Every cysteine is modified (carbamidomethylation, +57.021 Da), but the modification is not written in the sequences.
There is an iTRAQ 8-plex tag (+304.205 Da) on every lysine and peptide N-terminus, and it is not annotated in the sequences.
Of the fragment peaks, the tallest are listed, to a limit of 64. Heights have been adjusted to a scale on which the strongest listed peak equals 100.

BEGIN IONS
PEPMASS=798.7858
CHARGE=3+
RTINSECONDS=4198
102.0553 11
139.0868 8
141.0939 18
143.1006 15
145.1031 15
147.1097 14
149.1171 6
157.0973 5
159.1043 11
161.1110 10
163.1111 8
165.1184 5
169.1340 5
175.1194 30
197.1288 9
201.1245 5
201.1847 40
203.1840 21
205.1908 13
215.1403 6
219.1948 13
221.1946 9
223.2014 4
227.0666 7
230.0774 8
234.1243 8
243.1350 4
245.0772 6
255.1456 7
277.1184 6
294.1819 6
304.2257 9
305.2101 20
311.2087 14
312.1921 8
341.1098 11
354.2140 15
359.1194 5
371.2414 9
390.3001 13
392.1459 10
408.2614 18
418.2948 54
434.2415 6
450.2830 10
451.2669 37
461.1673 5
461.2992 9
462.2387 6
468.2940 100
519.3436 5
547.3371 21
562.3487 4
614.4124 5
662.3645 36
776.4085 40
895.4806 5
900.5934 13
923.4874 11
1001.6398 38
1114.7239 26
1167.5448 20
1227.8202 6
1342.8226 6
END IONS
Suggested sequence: IEDNFEDIITKPPVR (confidence 99%)
Mods: only the fixed ones | Chemical formula: C94[13C]14H176N26[15N]2O32 | Monoisotopic mass: 2393.3416 Da | Error: -2.5 ppm | Backbone bonds with an ion: 13 of 14 | Protein match: Cytoplasmic dynein 1 light intermediate chain 1 (Dync1li1, Q9QXU8) | Measured neutral mass: 2393.336 Da | Residues whose order the peaks leave open: P13-V14
Fragment assignments: 102.0553 imm E; 169.1340 PV-28 internal; 175.1194 y1; 197.1288 PV internal; 215.1403 IT internal; 227.0666 ED-18 internal; 230.0774 DN internal; 245.0772 ED internal; 277.1184 FE internal; 294.1819 PPV internal; 305.2101 intact tag; 341.1098 EDN-18 internal; 354.2140 y3-17; 359.1194 EDN internal; 371.2414 y3; 390.3001 a1; 392.1459 FED internal; 418.2948 b1; 450.2830 y4-18; 451.2669 y4-17; 468.2940 y4; 519.3436 a2; 547.3371 b2; 614.4124 y8^2+; 662.3645 b3; 776.4085 b4; 895.4806 a5; 900.5934 y5; 923.4874 b5; 1001.6398 y6; 1114.7239 y7; 1167.5448 b7; 1227.8202 y8; 1342.8226 y9

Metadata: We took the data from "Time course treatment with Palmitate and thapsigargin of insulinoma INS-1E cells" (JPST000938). Organism(s): Rattus rattus. Recorded for this sample: material: INS-1E insulinoma cells; strain: INS-1E. The protease used was trypsin. The peptide ions were fragmented by HCD; the mass spectrometer was LTQ Orbitrap Velos.